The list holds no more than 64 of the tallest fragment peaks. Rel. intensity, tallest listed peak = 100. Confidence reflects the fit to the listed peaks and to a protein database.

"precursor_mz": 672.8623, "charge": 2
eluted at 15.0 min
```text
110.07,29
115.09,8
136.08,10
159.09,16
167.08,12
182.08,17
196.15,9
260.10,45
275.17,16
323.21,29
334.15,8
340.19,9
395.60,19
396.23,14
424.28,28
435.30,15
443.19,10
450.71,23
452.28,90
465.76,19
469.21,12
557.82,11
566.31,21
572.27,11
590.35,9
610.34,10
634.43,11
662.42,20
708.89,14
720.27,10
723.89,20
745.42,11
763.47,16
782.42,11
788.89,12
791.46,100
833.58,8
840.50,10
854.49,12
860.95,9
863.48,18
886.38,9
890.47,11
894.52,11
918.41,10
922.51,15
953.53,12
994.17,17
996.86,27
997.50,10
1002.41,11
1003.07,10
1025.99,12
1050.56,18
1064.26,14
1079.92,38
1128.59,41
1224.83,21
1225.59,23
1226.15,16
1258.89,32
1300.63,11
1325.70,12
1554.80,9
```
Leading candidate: [TMTpro]-FPLEMQIY
P(correct): 0.99
Next best: none found
Modifications: a TMTpro tag on the N-terminus
Molecular formula: C58[13C]7H98N10[15N]2O16S
Monoisotopic mass: 1343.7120 Da
Precursor mass error: -1.5 ppm
Matched intensity: 22%
Cleavages seen: 4 of 7
Source protein: Receptor-type tyrosine-protein phosphatase zeta (PTPRZ1, P23471)
Residues: 149-156
Protein's organism: Homo sapiens
Observed mass: 1343.710 Da
Specificity: one end was not made by the enzyme
Residues whose order the peaks leave open: P2-E4, M5-Q6
Ion assignments:
* 136.08 = imm(Y)
* 182.08 = y1
* 424.28 = a1
* 452.28 = b1
* 791.46 = b4
* 1050.56 = b6

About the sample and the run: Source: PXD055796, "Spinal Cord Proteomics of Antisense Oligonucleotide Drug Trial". Source organism: Homo sapiens. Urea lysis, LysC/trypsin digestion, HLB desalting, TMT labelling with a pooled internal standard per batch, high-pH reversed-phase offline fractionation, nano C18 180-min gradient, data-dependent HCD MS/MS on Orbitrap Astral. Conditions of this sample: run type: fraction series; material: spinal cord tissue; extract: high-pH reversed-phase peptide fraction; fraction: 05. Proteins were subjected to digestion with trypsin. Spectra were acquired by HCD fragmentation; the instrument was Orbitrap Astral.